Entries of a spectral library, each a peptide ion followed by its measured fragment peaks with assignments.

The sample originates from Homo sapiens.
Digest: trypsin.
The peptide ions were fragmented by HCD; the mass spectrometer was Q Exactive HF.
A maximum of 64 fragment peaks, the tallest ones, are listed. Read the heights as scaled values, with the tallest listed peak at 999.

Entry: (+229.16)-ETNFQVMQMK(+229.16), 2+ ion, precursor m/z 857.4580
peak 110.072 219
peak 120.081 77 = immonium F
peak 136.076 84
peak 138.055 225
peak 145.050 41
peak 155.126 36
peak 158.136 31
peak 159.092 37
peak 168.065 74
peak 173.150 77
peak 175.119 52
peak 175.156 27
peak 176.160 46
peak 176.166 32
peak 185.127 39
peak 186.076 43
peak 186.153 104
peak 188.160 79
peak 188.166 41
peak 204.087 75
peak 216.098 48 = internal TN
peak 229.167 36
peak 230.170 999 = cleaved tag
peak 230.176 200
peak 248.181 345
peak 248.187 118
peak 276.134 30 = internal FQ
peak 304.366 44
peak 331.217 172 = a1
peak 343.254 29
peak 359.212 290 = b1
peak 376.276 333 = y1
peak 384.296 37
peak 390.177 29 = internal NFQ
peak 432.265 69 = a2
peak 460.260 72 = b2
peak 507.316 147 = y2
peak 520.295 59
peak 546.308 65 = a3
peak 556.294 33 = b3-H2O
peak 558.348 27
peak 574.304 200 = b3
peak 618.349 32 = y3-NH3
peak 635.375 115 = y3
peak 693.376 154 = a4
peak 697.869 30
peak 721.372 220 = b4
peak 738.399 101
peak 766.416 240 = y4
peak 821.435 86 = a5
peak 831.418 42 = b5-H2O
peak 849.430 349 = b5
peak 865.483 76 = y5
peak 920.502 28 = a6
peak 948.499 167 = b6
peak 976.515 29 = y6-NH3
peak 993.541 59 = y6
peak 1079.541 74 = b7
peak 1140.612 28 = y7
peak 1207.594 64 = b8
peak 1555.937 36
peak 1556.780 29
peak 1557.944 28
peak 1559.789 48
Posterior probability: 99%

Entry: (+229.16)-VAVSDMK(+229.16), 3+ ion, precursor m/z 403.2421
peak 110.072 64
peak 115.051 20
peak 118.069 33
peak 120.081 49
peak 136.076 21
peak 138.092 18
peak 140.107 18
peak 153.066 30
peak 155.118 29
peak 157.061 56
peak 171.076 65
peak 173.150 54
peak 175.071 26 = internal SD-CO
peak 175.119 54
peak 175.156 17
peak 176.160 34
peak 176.166 19
peak 181.061 24
peak 185.127 27
peak 186.153 38
peak 188.160 38
peak 203.066 23 = internal SD
peak 209.332 32
peak 219.080 22
peak 229.167 30
peak 230.160 22
peak 230.170 891 = cleaved tag
peak 230.176 96
peak 247.197 16
peak 248.181 41
peak 301.243 328 = a1
peak 313.243 23
peak 328.235 16
peak 328.254 51
peak 329.238 853 = b1
peak 331.254 54
peak 356.775 49
peak 359.249 37 = y1-NH3
peak 372.280 98 = a2
peak 375.271 23
peak 376.275 999 = y1
peak 379.791 20
peak 384.297 26
peak 386.260 23
peak 399.273 26
peak 400.276 648 = b2
peak 400.311 55
peak 428.307 314
peak 444.302 17
peak 471.349 110 = a3
peak 489.360 82
peak 499.344 212 = b3
peak 507.316 214 = y2
peak 529.355 47
peak 557.350 100
peak 558.381 42 = a4
peak 568.366 55 = b4-H2O
peak 586.376 40 = b4
peak 590.353 17
peak 604.332 18 = y3-H2O
peak 622.343 53 = y3
peak 626.371 110
peak 701.403 114 = b5
peak 709.373 29 = y4
Posterior probability: 99%

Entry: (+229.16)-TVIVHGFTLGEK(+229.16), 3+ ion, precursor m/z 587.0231
peak 110.072 999 = immonium H
peak 120.081 95 = immonium F
peak 132.081 48
peak 159.092 558
peak 167.093 33
peak 173.150 36
peak 187.087 55
peak 188.160 28
peak 195.088 85
peak 197.103 42
peak 208.104 29
peak 225.098 145
peak 230.170 446 = cleaved tag
peak 230.176 49
peak 239.114 44
peak 248.181 71
peak 298.690 94
peak 307.695 44
peak 331.218 65 = b1
peak 342.205 45
peak 344.213 82
peak 376.276 415 = y1
peak 386.260 31
peak 390.253 75 = b5^2+
peak 402.291 30 = a2
peak 409.292 31
peak 417.266 36
peak 418.763 104 = b6^2+
peak 430.286 212 = b2
peak 433.297 27
peak 445.261 133
peak 459.313 57
peak 472.272 29
peak 477.323 538
peak 487.308 117 = y2-H2O
peak 505.319 30 = y2
peak 515.376 48 = a3
peak 516.298 185
peak 543.370 382 = b3
peak 562.340 166 = y3
peak 593.354 30
peak 596.372 39
peak 614.383 106
peak 614.444 33 = a4
peak 617.346 138
peak 635.381 26
peak 642.439 357 = b4
peak 645.341 875
peak 675.424 75 = y4
peak 683.404 36
peak 701.414 149
peak 702.363 55
peak 748.419 50
peak 749.422 62
peak 776.471 52 = y5
peak 803.425 131
peak 814.499 53
peak 815.445 26
peak 831.420 306
peak 832.423 314
peak 917.511 28
peak 944.504 81
peak 945.507 132
peak 980.561 29 = y7
Posterior probability: 99%

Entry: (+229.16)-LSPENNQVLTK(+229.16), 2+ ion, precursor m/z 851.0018
peak 110.072 107
peak 112.112 31
peak 115.087 26
peak 138.055 135
peak 145.050 46
peak 158.092 22
peak 163.060 28
peak 168.065 23
peak 173.150 68
peak 175.119 104
peak 175.156 29
peak 176.160 48
peak 186.153 45
peak 188.160 45
peak 199.108 21
peak 204.087 32
peak 227.102 23
peak 230.170 999 = cleaved tag
peak 230.176 94
peak 248.181 163
peak 248.187 26
peak 272.172 136
peak 273.212 61
peak 301.244 25
peak 304.367 41
peak 315.259 209 = a1
peak 341.145 30 = internal PEN
peak 343.254 234 = b1
peak 357.152 23 = internal NNQ
peak 376.276 266 = y1
peak 384.296 22
peak 386.296 30
peak 388.683 22
peak 400.276 21
peak 402.292 74 = a2
peak 412.275 26 = b2-H2O
peak 415.286 26
peak 416.234 31
peak 430.286 234 = b2
peak 472.298 25
peak 473.329 106
peak 477.323 200 = y2
peak 525.193 23
peak 572.397 24 = y3-H2O
peak 583.247 32 = internal PENNQ
peak 590.408 170 = y3
peak 656.382 50 = b4
peak 659.428 22
peak 689.474 77 = y4
peak 744.409 21
peak 770.425 25 = b5
peak 884.468 44 = b6
peak 901.493 35
peak 931.579 28 = y6
peak 984.529 34 = a7
peak 1012.526 85 = b7
peak 1111.594 50 = b8
peak 1225.680 24
peak 1271.714 49 = y9
peak 1358.745 25 = y10
peak 1359.758 30 = y10 M+1
peak 1472.828 21
peak 1543.866 46
peak 1546.879 53
Posterior probability: 99%

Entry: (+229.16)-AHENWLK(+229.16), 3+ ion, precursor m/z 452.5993
peak 110.072 479 = immonium H
peak 120.081 80
peak 132.081 100
peak 136.076 31
peak 159.092 757 = immonium W
peak 169.076 43
peak 170.060 113
peak 173.150 58
peak 175.119 79
peak 176.160 35
peak 181.061 40
peak 185.127 89
peak 186.153 44
peak 188.160 40
peak 195.092 35
peak 205.639 548
peak 208.562 31
peak 219.637 269 = b2^2+
peak 221.071 74
peak 223.087 39
peak 226.082 49
peak 229.167 32
peak 230.170 682 = cleaved tag
peak 230.177 123
peak 239.081 35
peak 247.197 33
peak 248.181 65
peak 249.098 36 = internal HE-H2O
peak 256.108 41
peak 267.109 41 = internal HE
peak 270.161 72
peak 272.171 67
peak 273.135 54
peak 273.212 228 = a1
peak 284.158 214 = b3^2+
peak 301.207 528 = b1
peak 309.663 31
peak 318.669 124
peak 327.182 66
peak 331.254 48
peak 332.174 30 = b4-H2O^2+
peak 332.196 67
peak 332.666 62 = b4-NH3^2+
peak 341.180 227 = b4^2+
peak 359.249 40 = y1-NH3
peak 367.140 41
peak 375.272 35
peak 376.276 999 = y1
peak 384.297 53
peak 386.260 50
peak 402.703 137
peak 410.271 250 = a2
peak 411.708 114
peak 425.706 45 = b5-NH3^2+
peak 438.266 726 = b2
peak 445.261 32
peak 489.360 719 = y2
peak 539.314 80 = a3
peak 567.309 227 = b3
peak 572.330 35
peak 584.336 54
peak 653.357 63 = a4
peak 675.439 96 = y3
peak 681.352 252 = b4
Posterior probability: 99%